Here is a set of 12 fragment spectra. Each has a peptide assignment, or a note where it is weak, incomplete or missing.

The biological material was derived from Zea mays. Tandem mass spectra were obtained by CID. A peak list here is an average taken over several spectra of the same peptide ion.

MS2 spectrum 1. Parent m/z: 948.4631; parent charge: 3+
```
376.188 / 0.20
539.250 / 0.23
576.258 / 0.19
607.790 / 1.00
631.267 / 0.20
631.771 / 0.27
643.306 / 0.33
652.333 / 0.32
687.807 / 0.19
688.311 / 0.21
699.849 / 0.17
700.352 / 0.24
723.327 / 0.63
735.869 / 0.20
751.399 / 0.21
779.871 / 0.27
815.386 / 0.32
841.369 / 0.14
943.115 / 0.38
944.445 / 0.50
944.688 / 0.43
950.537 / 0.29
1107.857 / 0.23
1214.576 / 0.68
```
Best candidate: FEEAVQHFSDAIALAPDNHVLYSNR [0.90]
Formula: C127H187N35O40
Fragment annotation: y3 = 376.188, y4 = 539.250, b5 = 576.258, y10(2+) = 607.790, b11(2+) = 631.267, b11(2+) M+1 = 631.771, y11(2+) = 643.306, y5 = 652.333, b12(2+) = 687.807, b12(2+) M+1 = 688.311, y12(2+) = 699.849, y12(2+) M+1 = 700.352, b13(2+) = 723.327, y6 = 751.399, b14(2+) = 779.871, b15(2+) = 815.386, b7 = 841.369, y10 = 1214.576

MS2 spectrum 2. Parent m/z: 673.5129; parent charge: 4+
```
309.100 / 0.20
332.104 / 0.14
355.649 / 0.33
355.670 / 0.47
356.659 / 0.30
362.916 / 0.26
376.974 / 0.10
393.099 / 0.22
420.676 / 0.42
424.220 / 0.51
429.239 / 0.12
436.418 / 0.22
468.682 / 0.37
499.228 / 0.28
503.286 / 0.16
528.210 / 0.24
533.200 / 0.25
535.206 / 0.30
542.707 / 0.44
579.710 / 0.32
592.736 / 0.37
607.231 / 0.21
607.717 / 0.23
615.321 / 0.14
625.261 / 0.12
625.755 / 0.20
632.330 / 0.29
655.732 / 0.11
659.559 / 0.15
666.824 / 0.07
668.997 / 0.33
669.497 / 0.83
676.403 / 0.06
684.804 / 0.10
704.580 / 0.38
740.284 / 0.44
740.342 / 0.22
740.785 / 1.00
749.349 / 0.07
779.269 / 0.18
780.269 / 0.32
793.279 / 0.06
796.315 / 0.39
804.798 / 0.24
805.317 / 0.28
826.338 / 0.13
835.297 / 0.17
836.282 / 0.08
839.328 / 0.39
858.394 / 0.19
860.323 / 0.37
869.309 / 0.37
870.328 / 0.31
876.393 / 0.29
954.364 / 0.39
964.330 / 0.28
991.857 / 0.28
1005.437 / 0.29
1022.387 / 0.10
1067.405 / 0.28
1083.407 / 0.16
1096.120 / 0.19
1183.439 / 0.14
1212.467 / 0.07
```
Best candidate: GKEHEEEDEEDDDEEEDEGKGGGK [0.90]
Formula: C104H155N29O55
Fragment annotation: b6(2+) = 355.649, y5-NH3 = 429.239, b8-H2O(2+) = 468.682, y6 = 503.286, b9-H2O(2+) = 533.200, y12(2+) = 625.261, y7 = 632.330, b11-NH3(2+) = 655.732, precursor-H2O(4+) = 668.997, y14(2+) = 740.284, b13(2+) = 779.269, y15(2+) = 804.798, b14-NH3(2+) = 835.297, b7 = 839.328, y9-H2O = 858.394, y16-H2O(2+) = 860.323, y16(2+) = 869.309, y9 = 876.393, b8 = 954.364, b16-NH3(2+) = 964.330, y10 = 1005.437, b9 = 1083.407, b10 = 1212.467

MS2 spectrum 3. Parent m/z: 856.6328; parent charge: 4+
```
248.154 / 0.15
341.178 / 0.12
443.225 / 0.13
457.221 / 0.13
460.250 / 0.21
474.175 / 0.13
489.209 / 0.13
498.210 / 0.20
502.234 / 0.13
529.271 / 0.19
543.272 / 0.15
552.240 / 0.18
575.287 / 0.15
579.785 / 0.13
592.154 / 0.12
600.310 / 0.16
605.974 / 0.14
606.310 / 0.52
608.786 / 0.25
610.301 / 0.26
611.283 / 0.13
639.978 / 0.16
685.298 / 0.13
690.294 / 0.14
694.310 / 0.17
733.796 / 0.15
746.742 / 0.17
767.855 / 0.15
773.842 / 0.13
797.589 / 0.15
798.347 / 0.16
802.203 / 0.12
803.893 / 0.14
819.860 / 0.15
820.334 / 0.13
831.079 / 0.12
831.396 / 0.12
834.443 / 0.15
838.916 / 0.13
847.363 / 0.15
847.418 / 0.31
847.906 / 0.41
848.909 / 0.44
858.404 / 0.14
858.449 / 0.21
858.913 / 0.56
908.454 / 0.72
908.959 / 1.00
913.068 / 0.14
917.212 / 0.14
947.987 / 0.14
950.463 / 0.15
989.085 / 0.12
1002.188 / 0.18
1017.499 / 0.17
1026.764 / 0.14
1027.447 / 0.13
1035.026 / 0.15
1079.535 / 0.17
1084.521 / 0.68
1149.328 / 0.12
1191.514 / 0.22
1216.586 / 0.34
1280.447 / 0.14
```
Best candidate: FAQLDDDDDDDEDVPINFKPSGGASSSDAKPR [0.60]; alternatively other [0.40]
Fragment annotation: b4-NH3 = 443.225, b4 = 460.250, b5 = 575.287, y18(3+) = 605.974, y13(2+) = 608.786, b6 = 690.294, y31(4+) = 819.860, y8 = 847.418, y18(2+) = 908.454, y18(2+) M+1 = 908.959, y13 = 1216.586

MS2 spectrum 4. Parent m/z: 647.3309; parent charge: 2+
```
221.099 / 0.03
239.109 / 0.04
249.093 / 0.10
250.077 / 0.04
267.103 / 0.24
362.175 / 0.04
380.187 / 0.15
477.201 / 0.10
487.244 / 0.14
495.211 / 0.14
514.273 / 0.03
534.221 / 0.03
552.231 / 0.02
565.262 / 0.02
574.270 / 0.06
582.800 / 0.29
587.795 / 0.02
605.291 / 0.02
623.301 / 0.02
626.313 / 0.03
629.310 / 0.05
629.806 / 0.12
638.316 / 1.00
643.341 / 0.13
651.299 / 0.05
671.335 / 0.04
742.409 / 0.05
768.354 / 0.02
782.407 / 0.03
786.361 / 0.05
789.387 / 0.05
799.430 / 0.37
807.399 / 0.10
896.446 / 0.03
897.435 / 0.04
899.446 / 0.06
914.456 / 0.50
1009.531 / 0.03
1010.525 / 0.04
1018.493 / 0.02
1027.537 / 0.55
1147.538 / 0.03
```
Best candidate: EHLDGVRPGGEK [0.99]
Formula: C54H88N18O19
Fragment annotation: a2 = 239.109, b2-H2O = 249.093, b2 = 267.103, b3-H2O = 362.175, b3 = 380.187, b4-H2O = 477.201, y5 = 487.244, b4 = 495.211, y10(2+) = 514.273, b5-H2O = 534.221, b5 = 552.231, b11-H2O(2+) = 565.262, b11(2+) = 574.270, y11(2+) = 582.800, a6 = 623.301, y6-NH3 = 626.313, precursor-H2O(2+) = 638.316, y6 = 643.341, b6 = 651.299, y7 = 742.409, y8-NH3 = 782.407, b7-H2O = 789.387, y8 = 799.430, b7 = 807.399, y9-H2O = 896.446, y9-NH3 = 897.435, y9 = 914.456, y10-H2O = 1009.531, y10-H2O M+1 = 1010.525, b10 = 1018.493, y10 = 1027.537, b11 = 1147.538

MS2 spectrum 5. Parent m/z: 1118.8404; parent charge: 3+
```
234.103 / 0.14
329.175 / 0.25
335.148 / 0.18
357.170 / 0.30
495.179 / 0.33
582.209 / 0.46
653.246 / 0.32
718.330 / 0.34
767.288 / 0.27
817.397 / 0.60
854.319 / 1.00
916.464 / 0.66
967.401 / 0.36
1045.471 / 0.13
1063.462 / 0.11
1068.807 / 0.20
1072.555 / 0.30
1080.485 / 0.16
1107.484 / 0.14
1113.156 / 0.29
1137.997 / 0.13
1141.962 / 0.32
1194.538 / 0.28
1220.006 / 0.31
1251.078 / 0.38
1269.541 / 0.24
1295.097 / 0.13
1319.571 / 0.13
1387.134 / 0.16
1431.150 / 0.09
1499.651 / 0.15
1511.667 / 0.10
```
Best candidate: GADIPTYVVGVNEGDYDHSVADIISNASC[Carbamidomethyl]TTN [0.90]
Formula: C141H216N38O55S
Fragment annotation: y2 = 234.103, a4 = 329.175, y3 = 335.148, b4 = 357.170, y4 = 495.179, y5 = 582.209, y6 = 653.246, b7 = 718.330, y7 = 767.288, b8 = 817.397, y8 = 854.319, b9 = 916.464, y9 = 967.401, y10-NH3 = 1063.462, b11 = 1072.555, y10 = 1080.485, precursor-NH3(3+) = 1113.156, b22(2+) = 1137.997, y21(2+) = 1141.962, b23(2+) = 1194.538, y23(2+) = 1220.006, b24(2+) = 1251.078, y24(2+) = 1269.541, b27(2+) = 1387.134, y28(2+) = 1499.651

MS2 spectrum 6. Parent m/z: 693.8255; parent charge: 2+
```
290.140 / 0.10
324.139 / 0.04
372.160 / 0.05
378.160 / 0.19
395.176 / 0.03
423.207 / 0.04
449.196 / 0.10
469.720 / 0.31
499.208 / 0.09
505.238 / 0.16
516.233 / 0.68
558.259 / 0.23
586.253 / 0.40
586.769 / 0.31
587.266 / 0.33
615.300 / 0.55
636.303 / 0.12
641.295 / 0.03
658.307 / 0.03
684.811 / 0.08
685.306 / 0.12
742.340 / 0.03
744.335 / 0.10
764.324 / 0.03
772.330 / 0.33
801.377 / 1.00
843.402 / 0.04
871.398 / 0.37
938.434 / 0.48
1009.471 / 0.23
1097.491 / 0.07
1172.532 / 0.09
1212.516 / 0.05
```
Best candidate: DVYAHWVPEDR [0.99]
Formula: C63H87N17O19
Fragment annotation: y2 = 290.140, internal HW = 324.139, internal YAH = 372.160, b3 = 378.160, internal AHW = 395.176, internal HWV = 423.207, b4 = 449.196, y7(2+) = 469.720, y4-NH3 = 499.208, y8(2+) = 505.238, y4 = 516.233, a5 = 558.259, b5 = 586.253, y9(2+) = 586.769, y9(2+) M+1 = 587.266, y5 = 615.300, y10(2+) = 636.303, precursor-H2O(2+) = 684.811, precursor-NH3(2+) = 685.306, a6 = 744.335, b6 = 772.330, y6 = 801.377, a7 = 843.402, b7 = 871.398, y7 = 938.434, y8 = 1009.471, b9 = 1097.491, y9 = 1172.532, b10 = 1212.516

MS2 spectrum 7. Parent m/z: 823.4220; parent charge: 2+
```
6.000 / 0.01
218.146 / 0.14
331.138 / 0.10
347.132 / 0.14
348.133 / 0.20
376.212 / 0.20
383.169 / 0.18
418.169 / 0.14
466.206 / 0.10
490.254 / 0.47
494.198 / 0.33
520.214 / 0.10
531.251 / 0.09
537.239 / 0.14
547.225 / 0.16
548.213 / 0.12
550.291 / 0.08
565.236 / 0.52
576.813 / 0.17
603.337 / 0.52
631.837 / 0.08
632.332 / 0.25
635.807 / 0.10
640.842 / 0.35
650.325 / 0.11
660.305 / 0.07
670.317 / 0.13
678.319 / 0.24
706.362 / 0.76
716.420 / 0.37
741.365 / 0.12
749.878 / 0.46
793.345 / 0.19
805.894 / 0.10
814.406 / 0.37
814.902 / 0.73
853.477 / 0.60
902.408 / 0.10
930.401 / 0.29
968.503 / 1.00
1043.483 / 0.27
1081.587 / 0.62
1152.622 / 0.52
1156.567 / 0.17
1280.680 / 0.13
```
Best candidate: FSMQAIDHIINSAAK [0.99]
Formula: C72H116N20O22S
Fragment annotation: y2 = 218.146, internal MQA = 331.138, internal SMQ = 347.132, b3-H2O = 348.133, y4 = 376.212, internal SMQA = 418.169, a4 = 466.206, y5 = 490.254, b4 = 494.198, a5 = 537.239, b5-H2O = 547.225, b5-NH3 = 548.213, b5 = 565.236, y11(2+) = 576.813, y6 = 603.337, y12-H2O(2+) = 631.837, y12-NH3(2+) = 632.332, b11(2+) = 635.807, y12(2+) = 640.842, a6 = 650.325, b6-H2O = 660.305, b12-H2O(2+) = 670.317, b6 = 678.319, y13(2+) = 706.362, y7 = 716.420, y14(2+) = 749.878, b7 = 793.345, precursor-H2O(2+) = 814.406, precursor-NH3(2+) = 814.902, y8 = 853.477, a8 = 902.408, b8 = 930.401, y9 = 968.503, b9 = 1043.483, y10 = 1081.587, y11 = 1152.622, b10 = 1156.567, y12 = 1280.680

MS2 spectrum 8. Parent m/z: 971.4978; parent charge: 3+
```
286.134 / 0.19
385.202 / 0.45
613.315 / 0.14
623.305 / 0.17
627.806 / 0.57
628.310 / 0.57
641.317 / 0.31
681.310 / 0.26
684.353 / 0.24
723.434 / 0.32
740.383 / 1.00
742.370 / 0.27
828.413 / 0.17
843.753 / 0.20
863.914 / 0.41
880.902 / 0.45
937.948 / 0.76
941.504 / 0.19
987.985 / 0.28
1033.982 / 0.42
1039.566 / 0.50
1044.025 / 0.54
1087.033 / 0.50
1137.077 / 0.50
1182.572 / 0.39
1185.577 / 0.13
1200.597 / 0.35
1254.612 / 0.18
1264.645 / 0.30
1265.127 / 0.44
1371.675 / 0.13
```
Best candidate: GIDVQQVSLVIN[Deamidated]YDLPTQPENYLHR [0.90]
Formula: C130H202N34O42
From protein: Eukaryotic initiation factor 4A (Q41741)
Residues: 339-363
Fragment annotation: b3 = 286.134, b4 = 385.202, a6 = 613.315, b6-H2O = 623.305, y10(2+) = 627.806, y10(2+) M+1 = 628.310, b6 = 641.317, y11(2+) = 684.353, b7 = 740.383, y14(2+) = 880.902, b10 = 1039.566, y18(2+) = 1087.033, y20(2+) = 1200.597, y10 = 1254.612, y23(2+) = 1371.675

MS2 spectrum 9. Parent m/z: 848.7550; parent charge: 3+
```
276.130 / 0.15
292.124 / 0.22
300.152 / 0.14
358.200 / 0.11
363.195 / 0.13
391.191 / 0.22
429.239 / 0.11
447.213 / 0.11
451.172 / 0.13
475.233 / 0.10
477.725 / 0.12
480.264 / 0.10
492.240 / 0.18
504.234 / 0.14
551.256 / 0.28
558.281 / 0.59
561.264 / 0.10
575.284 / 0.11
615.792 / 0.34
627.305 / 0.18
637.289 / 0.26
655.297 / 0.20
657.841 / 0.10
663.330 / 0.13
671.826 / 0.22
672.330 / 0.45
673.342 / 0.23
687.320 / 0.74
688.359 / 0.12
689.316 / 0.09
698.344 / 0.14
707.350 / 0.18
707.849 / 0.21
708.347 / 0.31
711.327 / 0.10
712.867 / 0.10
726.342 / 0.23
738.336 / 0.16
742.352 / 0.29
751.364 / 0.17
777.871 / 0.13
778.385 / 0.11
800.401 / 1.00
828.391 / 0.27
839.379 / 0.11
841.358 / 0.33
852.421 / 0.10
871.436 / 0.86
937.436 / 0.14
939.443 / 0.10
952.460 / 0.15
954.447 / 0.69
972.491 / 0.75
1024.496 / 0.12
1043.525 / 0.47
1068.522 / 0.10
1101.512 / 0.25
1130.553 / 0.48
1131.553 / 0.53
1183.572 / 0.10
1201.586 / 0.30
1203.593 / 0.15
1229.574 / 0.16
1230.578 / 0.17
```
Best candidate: FSGVTYADLFQ[Deamidated]LASATAIEEAGGPK [0.99]
Formula: C115H174N26O39
Fragment annotation: b3 = 292.124, internal ADL = 300.152, y4 = 358.200, a4 = 363.195, b4 = 391.191, y5 = 429.239, internal ADLF = 447.213, internal TYAD = 451.172, b5 = 492.240, y6 = 558.281, a6 = 627.305, b6-H2O = 637.289, b6 = 655.297, y14(2+) = 657.841, y7 = 687.320, a7 = 698.344, b7 = 726.342, y8 = 800.401, b8 = 841.358, y17(2+) = 852.421, y9 = 871.436, b9 = 954.447, y10 = 972.491, y11 = 1043.525, y21-H2O(2+) = 1068.522, b10 = 1101.512, y12 = 1130.553, y12 M+1 = 1131.553, y13-H2O = 1183.572, y13 = 1201.586

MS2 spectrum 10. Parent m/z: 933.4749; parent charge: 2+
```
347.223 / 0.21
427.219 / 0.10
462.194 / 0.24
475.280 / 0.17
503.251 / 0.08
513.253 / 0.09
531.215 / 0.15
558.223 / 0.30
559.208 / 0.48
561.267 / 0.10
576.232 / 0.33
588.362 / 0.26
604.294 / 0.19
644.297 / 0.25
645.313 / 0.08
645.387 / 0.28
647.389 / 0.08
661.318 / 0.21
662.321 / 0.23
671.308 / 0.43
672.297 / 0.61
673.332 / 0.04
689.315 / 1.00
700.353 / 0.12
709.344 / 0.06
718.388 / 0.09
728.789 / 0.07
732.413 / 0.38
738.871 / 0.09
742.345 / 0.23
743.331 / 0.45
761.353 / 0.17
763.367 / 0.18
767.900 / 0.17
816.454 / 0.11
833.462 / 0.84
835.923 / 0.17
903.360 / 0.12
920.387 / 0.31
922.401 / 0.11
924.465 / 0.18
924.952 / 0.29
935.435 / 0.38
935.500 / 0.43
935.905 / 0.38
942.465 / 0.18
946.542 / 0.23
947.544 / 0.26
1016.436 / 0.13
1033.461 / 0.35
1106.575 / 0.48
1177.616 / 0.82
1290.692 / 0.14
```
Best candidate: EGFQNIAC[Carbamidomethyl]ITSGLQTVK [0.99]
Formula: C80H132N22O27S
Fragment annotation: y3 = 347.223, internal QNIA = 427.219, b4 = 462.194, y4 = 475.280, internal FQNI = 503.251, b5-H2O = 558.223, b5-NH3 = 559.208, b5 = 576.232, y5 = 588.362, y6 = 645.387, a6 = 661.318, b6-H2O = 671.308, b6 = 689.315, y7 = 732.413, b7-H2O = 742.345, b7-NH3 = 743.331, y8 = 833.462, b8-NH3 = 903.360, b8 = 920.387, precursor-NH3(2+) = 924.952, y9 = 946.542, y9 M+1 = 947.544, b9-NH3 = 1016.436, b9 = 1033.461, y10 = 1106.575, y11 = 1177.616, y12 = 1290.692

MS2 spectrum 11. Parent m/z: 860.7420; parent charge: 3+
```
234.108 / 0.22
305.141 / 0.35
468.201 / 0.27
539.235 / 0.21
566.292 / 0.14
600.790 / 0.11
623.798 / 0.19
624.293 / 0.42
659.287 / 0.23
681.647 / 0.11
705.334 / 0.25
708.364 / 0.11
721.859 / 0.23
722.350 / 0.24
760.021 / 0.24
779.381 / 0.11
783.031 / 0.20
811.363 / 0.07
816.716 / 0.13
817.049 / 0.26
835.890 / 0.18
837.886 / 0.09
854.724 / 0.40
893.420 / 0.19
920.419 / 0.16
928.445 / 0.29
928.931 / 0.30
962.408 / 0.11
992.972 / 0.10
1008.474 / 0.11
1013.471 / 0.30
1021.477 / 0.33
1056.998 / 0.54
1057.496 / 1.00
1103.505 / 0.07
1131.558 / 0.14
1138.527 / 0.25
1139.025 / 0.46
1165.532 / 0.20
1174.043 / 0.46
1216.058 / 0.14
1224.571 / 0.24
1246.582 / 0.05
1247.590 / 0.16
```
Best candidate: GPLENLADHIADPVNNNAWAYATN [0.45]; alternatively GPLENLADHLADPVNNNAWAYATN [0.45]
These differ only by I and L, which have the same mass.
Fragment annotation for the first candidate: y2 = 234.108, y3 = 305.141, y4 = 468.201, y5 = 539.235, b11(2+) = 566.292, b12(2+) = 623.798, b14(2+) = 721.859, b14(2+) M+1 = 722.350, b16(2+) = 835.890, precursor-H2O(3+) = 854.724, b18(2+) = 928.445, b18(2+) M+1 = 928.931, b19(2+) = 1021.477, b20(2+) = 1056.998, b20(2+) M+1 = 1057.496, b11 = 1131.558, b21(2+) = 1138.527, b21(2+) M+1 = 1139.025, b22-NH3(2+) = 1165.532, b22(2+) = 1174.043, b23-NH3(2+) = 1216.058, b23(2+) = 1224.571, b12 = 1246.582

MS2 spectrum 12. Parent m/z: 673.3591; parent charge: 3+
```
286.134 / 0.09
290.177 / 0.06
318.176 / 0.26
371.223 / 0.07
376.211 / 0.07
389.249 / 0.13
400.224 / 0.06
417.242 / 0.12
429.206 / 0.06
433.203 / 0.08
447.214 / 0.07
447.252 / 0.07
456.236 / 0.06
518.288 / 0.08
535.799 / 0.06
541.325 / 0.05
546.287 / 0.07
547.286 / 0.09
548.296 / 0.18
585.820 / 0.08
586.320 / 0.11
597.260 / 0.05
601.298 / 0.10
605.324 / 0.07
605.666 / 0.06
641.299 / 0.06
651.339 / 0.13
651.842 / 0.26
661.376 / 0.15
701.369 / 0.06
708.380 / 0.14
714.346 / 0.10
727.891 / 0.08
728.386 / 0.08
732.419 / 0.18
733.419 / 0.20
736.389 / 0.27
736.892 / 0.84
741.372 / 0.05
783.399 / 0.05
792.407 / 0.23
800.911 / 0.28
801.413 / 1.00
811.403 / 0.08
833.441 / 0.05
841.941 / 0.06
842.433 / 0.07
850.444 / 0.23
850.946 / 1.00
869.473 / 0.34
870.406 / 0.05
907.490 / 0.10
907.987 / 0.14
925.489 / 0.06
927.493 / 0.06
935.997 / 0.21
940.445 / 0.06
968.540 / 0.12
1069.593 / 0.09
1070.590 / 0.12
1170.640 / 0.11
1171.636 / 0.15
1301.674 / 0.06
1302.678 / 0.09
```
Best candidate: FGIVEGLMTTVHAITATQ[Deamidated]K [0.99]
Formula: C90H148N22O28S
Fragment annotation: a3 = 290.177, b3 = 318.176, a4 = 389.249, b4 = 417.242, y10(2+) = 535.799, b5 = 546.287, y11(2+) = 586.320, y17(3+) = 605.324, y17(3+) M+1 = 605.666, y12(2+) = 651.842, y13(2+) = 708.380, y14-H2O(2+) = 727.891, y14-NH3(2+) = 728.386, y7 = 733.419, y14(2+) = 736.892, y15-H2O(2+) = 792.407, y15(2+) = 801.413, y16-H2O(2+) = 841.941, y16-NH3(2+) = 842.433, y16(2+) = 850.946, y17(2+) = 907.490, y17(2+) M+1 = 907.987, b18-H2O(2+) = 927.493, y18(2+) = 935.997, y10 = 1070.590, y11 = 1171.636, y12 = 1302.678